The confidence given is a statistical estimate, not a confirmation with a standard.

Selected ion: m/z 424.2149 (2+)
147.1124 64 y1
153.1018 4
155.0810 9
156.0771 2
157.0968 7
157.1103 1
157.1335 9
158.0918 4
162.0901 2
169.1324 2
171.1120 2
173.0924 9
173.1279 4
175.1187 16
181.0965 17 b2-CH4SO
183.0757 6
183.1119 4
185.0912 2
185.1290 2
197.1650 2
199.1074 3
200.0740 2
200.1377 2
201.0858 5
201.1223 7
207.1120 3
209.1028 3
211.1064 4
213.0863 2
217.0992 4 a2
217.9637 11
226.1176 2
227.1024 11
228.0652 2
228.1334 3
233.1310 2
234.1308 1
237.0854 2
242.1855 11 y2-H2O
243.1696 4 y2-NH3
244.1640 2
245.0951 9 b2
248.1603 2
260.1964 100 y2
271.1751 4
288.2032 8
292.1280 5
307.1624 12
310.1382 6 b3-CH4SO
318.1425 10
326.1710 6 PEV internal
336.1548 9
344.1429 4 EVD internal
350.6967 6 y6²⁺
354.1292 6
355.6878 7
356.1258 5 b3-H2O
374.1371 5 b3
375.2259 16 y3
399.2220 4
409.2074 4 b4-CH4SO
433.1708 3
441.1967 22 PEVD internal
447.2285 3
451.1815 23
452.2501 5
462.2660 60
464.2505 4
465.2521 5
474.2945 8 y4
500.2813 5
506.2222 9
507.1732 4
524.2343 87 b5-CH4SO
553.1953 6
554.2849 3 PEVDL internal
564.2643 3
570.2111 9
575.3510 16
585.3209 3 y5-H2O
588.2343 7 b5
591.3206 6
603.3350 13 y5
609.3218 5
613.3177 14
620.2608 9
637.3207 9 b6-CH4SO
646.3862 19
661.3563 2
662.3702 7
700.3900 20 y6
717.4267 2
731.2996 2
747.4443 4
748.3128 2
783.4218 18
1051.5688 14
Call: M(+15.99)PEVDLK [very high]
Error: -0.5 ppm
Bonds covered: 6 of 6
Organism: Homo sapiens
Observed mass: 846.415 Da

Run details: Organism: Homo sapiens. The study tests a T2A self-cleaving peptide and a non-cleavable mutant as matched controls for TurboID proximity labeling, so that the protein of interest is present in both experimental and control setups. It is applied to find interactors of the glucocorticoid receptor and the SARS-CoV-2 nucleocapsid and NSP7 proteins in doxycycline-inducible human cells. The sample: material: cells; extract: streptavidin pull-down of biotinylated proteins. The peptides result from digestion with trypsin. The peptides were measured on Q Exactive HF. Charge deconvolution was applied to those fragments whose charge was readable.